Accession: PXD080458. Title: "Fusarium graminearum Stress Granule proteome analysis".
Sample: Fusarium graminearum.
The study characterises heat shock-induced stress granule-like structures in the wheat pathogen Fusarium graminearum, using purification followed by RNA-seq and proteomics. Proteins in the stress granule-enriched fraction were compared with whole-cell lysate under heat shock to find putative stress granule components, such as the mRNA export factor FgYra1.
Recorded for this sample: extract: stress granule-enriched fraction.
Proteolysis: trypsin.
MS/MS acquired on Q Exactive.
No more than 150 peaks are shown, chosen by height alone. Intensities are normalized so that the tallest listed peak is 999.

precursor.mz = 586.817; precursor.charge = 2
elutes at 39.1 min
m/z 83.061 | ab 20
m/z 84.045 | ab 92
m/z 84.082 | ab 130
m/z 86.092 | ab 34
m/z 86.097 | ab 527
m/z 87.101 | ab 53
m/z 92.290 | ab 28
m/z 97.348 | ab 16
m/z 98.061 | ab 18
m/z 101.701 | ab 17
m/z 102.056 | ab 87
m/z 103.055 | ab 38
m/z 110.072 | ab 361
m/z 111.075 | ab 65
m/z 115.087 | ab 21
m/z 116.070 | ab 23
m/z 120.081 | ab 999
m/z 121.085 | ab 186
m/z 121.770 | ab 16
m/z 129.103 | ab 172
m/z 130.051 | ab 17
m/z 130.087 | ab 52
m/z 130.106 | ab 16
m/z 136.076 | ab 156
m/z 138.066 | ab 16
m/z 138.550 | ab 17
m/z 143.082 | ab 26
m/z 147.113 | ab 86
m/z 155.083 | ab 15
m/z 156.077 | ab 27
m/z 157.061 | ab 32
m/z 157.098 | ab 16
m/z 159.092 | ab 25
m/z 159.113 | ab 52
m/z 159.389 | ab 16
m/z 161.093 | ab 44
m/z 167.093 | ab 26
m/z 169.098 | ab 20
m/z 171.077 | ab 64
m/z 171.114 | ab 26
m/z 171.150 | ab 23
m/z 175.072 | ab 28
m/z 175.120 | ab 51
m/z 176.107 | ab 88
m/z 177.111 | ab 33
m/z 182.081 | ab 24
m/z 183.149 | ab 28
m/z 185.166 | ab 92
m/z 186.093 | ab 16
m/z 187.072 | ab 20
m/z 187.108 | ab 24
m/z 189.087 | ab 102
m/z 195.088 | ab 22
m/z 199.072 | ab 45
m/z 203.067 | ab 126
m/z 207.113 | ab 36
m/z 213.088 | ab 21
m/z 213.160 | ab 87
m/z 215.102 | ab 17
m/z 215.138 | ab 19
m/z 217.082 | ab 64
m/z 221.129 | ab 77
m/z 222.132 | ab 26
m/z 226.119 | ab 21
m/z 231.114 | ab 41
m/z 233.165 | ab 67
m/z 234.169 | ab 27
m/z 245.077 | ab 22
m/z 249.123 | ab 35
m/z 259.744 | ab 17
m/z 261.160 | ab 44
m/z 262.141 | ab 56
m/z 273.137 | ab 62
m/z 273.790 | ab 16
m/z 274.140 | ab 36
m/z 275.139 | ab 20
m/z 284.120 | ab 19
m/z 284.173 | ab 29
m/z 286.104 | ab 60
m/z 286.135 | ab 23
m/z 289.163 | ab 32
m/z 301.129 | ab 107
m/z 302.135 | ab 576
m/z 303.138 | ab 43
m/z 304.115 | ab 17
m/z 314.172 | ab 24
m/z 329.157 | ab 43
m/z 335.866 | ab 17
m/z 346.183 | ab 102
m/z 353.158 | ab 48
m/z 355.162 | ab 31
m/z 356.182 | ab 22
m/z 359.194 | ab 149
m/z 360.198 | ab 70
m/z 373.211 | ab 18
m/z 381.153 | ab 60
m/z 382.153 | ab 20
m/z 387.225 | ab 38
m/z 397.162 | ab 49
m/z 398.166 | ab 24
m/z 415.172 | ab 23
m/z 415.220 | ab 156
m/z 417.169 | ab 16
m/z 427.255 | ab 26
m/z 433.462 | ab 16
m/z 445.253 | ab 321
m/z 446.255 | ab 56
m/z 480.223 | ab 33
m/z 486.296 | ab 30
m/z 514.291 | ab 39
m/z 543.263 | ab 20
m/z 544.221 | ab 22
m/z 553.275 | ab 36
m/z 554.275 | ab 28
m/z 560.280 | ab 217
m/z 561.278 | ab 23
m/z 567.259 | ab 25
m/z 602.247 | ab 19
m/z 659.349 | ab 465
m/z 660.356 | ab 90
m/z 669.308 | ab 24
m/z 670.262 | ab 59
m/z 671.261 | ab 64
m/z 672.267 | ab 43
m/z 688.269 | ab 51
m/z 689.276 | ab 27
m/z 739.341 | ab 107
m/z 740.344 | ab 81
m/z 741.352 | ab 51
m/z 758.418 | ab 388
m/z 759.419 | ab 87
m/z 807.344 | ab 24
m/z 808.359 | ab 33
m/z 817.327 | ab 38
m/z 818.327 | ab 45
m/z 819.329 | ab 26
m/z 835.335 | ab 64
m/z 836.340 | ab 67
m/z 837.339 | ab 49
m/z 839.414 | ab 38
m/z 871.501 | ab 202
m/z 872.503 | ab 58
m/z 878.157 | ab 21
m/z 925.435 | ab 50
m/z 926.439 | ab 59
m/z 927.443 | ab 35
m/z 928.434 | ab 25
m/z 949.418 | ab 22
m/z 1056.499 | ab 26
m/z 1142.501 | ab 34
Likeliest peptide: SDVLVVDVGGGR
Match confidence: very strong
Alternatives: n/a
Chemical formula: C49H85N15O18; Monoisotopic mass: 1171.6197 Da; Matched intensity: 37%; Cleavages seen: 9 of 11; Protein: Uncharacterized protein (FUG_LOCUS477522, A0A4E9EII6); Protein positions: 224-235; Species: Gibberella zeae; Observed mass: 1171.619 Da; Order taken from the database: S1-D2
Annotation: 86.097 immonium L/I, 87.101 immonium L/I 13C, 175.072 a2, 175.120 y1, 203.067 b2, 289.163 y3, 302.135 b3, 303.138 b3 13C, 314.172 int. VVD, 329.157 y4-NH3, 346.183 y4, 387.225 a4, 415.220 b4, 427.255 int. DVLV, 445.253 y5, 446.255 y5 13C, 486.296 a5, 514.291 b5, 560.280 y6, 561.278 y6 13C, 659.349 y7, 660.356 y7 13C, 758.418 y8, 759.419 y8 13C, 871.501 y9, 872.503 y9 13C